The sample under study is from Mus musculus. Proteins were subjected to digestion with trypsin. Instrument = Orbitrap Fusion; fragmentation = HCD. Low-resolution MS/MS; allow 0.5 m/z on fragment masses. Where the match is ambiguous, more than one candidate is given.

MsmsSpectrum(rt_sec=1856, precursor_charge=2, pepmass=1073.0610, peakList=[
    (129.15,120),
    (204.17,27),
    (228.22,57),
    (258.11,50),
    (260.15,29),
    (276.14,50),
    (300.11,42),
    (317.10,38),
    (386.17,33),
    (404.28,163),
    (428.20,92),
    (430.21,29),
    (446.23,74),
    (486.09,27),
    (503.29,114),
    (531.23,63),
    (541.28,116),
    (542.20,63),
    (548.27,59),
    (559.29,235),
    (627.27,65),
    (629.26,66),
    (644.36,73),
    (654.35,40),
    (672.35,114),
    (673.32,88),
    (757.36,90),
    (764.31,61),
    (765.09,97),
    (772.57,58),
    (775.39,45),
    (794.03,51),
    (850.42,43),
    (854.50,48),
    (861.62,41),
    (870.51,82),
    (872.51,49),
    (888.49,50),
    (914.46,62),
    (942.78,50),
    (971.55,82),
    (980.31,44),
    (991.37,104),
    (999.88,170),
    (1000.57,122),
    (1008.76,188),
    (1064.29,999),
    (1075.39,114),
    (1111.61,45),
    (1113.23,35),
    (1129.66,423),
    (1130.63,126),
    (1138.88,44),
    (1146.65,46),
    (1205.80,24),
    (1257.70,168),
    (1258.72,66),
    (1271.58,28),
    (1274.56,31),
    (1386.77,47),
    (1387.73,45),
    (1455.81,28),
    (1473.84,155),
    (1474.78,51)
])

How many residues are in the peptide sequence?
19 amino acid residues.

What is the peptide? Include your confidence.
EGMQLISEKPETEAVVKEK (confidence 99%)

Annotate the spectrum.
m/z 129.15: y1-18
m/z 258.11: y2-18
m/z 276.14: y2
m/z 300.11: b3-18
m/z 386.17: y3-18
m/z 404.28: y3
m/z 428.20: b4-18
m/z 446.23: b4
m/z 503.29: y4
m/z 531.23: a5
m/z 541.28: b5-18
m/z 559.29: b5
m/z 644.36: a6
m/z 654.35: b6-18
m/z 672.35: b6
m/z 794.03: y14^2
m/z 850.42: y15^2
m/z 870.51: b8-18
m/z 888.49: b8
m/z 914.46: y16^2
m/z 1008.76: y18^2
m/z 1064.29: prec-18^2
m/z 1111.61: y10-18
m/z 1129.66: y10
m/z 1130.63: y10 iso1
m/z 1257.70: y11
m/z 1258.72: y11 iso1
m/z 1386.77: y12
m/z 1387.73: y12 iso1
m/z 1473.84: y13
m/z 1474.78: y13 iso1

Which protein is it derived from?
Spectrin beta chain, non-erythrocytic 1 (Sptbn1, Q62261), residues 1336 to 1354.

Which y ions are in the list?
y2, y3, y4, y10, y11, y12, y13, y14, y15, y16 and y18.

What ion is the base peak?
The annotation at m/z 1064.29 is prec-18^2, which stands for the whole peptide after loss of water.

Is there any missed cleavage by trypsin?
1 altogether: after K17.